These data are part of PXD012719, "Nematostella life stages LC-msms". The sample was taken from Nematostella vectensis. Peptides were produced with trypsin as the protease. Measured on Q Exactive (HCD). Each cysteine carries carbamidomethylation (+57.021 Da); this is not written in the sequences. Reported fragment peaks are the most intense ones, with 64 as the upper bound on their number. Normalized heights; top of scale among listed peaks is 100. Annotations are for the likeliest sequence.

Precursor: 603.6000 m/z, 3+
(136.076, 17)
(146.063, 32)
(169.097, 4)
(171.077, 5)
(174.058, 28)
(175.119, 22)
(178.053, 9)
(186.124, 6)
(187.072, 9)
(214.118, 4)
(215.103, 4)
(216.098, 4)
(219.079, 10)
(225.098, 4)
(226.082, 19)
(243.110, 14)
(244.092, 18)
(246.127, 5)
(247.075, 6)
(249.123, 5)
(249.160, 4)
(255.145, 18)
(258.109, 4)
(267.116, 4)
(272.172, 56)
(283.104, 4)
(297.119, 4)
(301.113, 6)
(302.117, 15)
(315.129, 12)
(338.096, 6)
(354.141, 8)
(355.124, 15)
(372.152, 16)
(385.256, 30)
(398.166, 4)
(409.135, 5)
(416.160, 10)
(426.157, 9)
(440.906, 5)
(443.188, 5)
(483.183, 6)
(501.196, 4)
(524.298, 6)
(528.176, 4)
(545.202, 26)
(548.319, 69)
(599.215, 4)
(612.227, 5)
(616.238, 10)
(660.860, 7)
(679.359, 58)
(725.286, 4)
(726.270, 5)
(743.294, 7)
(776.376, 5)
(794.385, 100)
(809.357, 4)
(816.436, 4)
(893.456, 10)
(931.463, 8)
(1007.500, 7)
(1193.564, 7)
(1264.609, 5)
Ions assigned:
y1: 175.119
y2: 272.172
y3: 385.256
y4: 548.319
y5: 679.359
y6: 794.385
y7: 893.456
y8: 1007.500
y10: 1193.564
y11: 1264.609
b1: 174.058
b2: 302.117
b3: 416.160
b4: 545.202
b5: 616.238
y2-NH3: 255.145
y6-H2O: 776.376
b4-NH3: 528.176
b5-NH3: 599.215
a1: 146.063
int. NV-CO: 186.124
int. GE: 187.072
int. NV: 214.118
int. VD: 215.103
int. NE-CO: 216.098
int. DM-CO: 219.079
int. NE-H2O: 226.082
int. QN: 243.110
int. NE: 244.092
int. DM: 247.075
int. EAG: 258.109
int. GEN-H2O: 283.104
int. NEA-H2O: 297.119
int. GEN: 301.113
int. NEA: 315.129
int. QNE-H2O: 354.141
int. QNE: 372.152
int. QNEA: 443.188
imm Y: 136.076
Suggested sequence: (+42.01)-MQNEAGENVDMYIPR
Conf.: 0.99
Chemical formula: C75H117N21O27S2
Precursor error: -4.8 ppm
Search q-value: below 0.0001
Taxon: Nematostella vectensis
Measured neutral mass: 1807.778 Da
Residues the ladder does not order: G6-E7